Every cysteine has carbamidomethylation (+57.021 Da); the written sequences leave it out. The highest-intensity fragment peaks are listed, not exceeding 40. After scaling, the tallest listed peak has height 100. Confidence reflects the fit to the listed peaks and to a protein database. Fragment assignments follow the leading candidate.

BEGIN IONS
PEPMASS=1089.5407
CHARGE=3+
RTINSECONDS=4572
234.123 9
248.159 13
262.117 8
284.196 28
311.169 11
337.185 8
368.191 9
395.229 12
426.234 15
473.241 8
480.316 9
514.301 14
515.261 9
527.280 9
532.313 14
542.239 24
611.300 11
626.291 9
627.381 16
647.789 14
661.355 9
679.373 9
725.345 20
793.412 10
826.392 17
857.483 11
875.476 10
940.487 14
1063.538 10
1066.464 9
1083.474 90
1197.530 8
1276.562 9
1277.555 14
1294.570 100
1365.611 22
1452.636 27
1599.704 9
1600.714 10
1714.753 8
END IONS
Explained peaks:
mz,ion
248.159,y(2)
395.229,y(3)
611.300,y(5)
725.345,y(6)
826.392,y(7)
1083.474,y(9)
542.239,y(9) 2+
1197.530,y(10)
1294.570,y(11)
647.789,y(11) 2+
1365.611,y(12)
1452.636,y(13)
1599.704,y(14)
284.196,b(3)
532.313,b(5)
875.476,b(8)
1276.562,y(11)-H2O
1277.555,y(11)-NH3
514.301,b(5)-H2O
627.381,b(6)-H2O
857.483,b(8)-H2O
234.123,NF-CO internal
262.117,NF internal
311.169,PVN internal
368.191,GPVN internal
426.234,PSLQ internal
1600.714,y(14) M+1
Proposed peptides:
- AIVFTLETPSLQGPVNFSAPNPCTNSEFTK - fairly confident
Modifications: only the fixed ones
Theoretical neutral mass: 3265.5965 Da
Explained intensity: 82%
Backbone bonds with an ion: 14 of 29
Protein match: DUF1731 domain-containing protein (PTTT1_LOCUS2606, A0A8J9TD36)
Location: 163-192
Organism: Phaeodactylum tricornutum
Order not shown by the fragments: A1-V3, F4-T5, L6-T8, P9-N16, P22-C23, S26-E27, T29-K30

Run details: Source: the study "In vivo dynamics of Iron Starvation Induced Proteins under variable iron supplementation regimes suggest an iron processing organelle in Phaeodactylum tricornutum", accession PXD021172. Sample origin: Phaeodactylum tricornutum. Sample details: material: cells. Digested with trypsin. Acquired on Q Exactive Plus.